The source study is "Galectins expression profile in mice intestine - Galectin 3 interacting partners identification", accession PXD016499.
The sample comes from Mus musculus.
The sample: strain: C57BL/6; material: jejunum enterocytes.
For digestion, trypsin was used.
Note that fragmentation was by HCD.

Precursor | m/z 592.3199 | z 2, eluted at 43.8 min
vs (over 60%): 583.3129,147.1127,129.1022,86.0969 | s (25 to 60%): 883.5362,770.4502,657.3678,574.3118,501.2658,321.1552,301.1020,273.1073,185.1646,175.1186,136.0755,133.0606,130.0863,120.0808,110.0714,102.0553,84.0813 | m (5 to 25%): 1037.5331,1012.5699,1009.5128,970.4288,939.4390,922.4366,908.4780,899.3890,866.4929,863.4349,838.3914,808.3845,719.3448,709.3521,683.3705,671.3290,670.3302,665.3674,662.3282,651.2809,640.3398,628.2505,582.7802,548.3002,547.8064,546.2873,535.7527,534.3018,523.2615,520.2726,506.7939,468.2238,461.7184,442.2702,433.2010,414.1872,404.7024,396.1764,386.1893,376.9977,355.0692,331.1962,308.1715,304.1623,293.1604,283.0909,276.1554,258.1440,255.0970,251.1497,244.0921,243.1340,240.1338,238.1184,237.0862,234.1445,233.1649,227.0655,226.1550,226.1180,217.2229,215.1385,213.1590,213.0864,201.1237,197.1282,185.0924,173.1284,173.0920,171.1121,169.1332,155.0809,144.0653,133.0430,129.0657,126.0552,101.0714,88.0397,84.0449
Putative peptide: [Acetyl]-EELLRPQEK [more likely than not, 75%]
Neutral mass: 1182.625 Da
Interpreted peaks:
147.1127  y1+
276.1554  y2+
501.2658  y4+
657.3678  y5+
770.4502  y6+
883.5362  y7+
442.2702  y7++
1012.5699  y8+
506.7939  y8++
301.1020  b2+
414.1872  b3+
683.3705  b5+
908.4780  b7+
1037.5331  b8+
129.1022  y1-H2O+
130.0863  y1-NH3+
258.1440  y2-H2O+
640.3398  y5-NH3+
283.0909  b2-H2O+
396.1764  b3-H2O+
665.3674  b5-H2O+
144.0653  a1+
273.1073  a2+
386.1893  a3+
583.3129  parent-H2O++
84.0449  E-H2O immonium
84.0813  K-NH3 immonium
86.0969  L/I immonium
101.0714  Q immonium
102.0553  E immonium